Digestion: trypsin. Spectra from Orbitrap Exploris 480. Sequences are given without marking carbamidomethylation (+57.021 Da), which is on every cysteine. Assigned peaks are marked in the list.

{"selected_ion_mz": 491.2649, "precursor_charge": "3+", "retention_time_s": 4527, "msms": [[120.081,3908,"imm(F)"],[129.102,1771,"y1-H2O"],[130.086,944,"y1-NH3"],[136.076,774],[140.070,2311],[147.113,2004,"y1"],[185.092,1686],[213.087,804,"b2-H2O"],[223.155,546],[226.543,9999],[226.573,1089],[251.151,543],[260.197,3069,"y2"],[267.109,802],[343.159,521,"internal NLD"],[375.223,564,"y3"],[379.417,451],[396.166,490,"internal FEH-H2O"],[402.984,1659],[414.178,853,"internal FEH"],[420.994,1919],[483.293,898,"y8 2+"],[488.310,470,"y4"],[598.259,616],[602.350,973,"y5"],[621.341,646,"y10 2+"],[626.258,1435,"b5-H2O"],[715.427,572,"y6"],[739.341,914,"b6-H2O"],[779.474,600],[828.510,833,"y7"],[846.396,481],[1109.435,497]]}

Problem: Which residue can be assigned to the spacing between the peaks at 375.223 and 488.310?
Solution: Spacing 113.087 -> leucine or isoleucine (L/I), residue mass 113.084.

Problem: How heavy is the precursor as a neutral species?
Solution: The expression (m/z − 1.00728) × 3 evaluates to 1470.773 Da.

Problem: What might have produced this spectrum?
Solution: ETFEHLLNLDLK
Confidence: 99%
Alternative assignments: n/a

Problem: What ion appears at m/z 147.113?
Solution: The ion y1 gives the peak at m/z 147.113; it corresponds to the last residue (K), charge 1+.

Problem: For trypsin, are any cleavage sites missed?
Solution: No.

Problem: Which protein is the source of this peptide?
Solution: Iron-sulfur clusters transporter ATM1, mitochondrial (DAEQUDRAFT_672249, A0A165PAT6, Daedalea quercina), residues 211 to 222; it is shared, with other genes numbering 1.

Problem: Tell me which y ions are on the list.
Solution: y1, y2, y3, y4, y5, y6, y7, y8 and y10.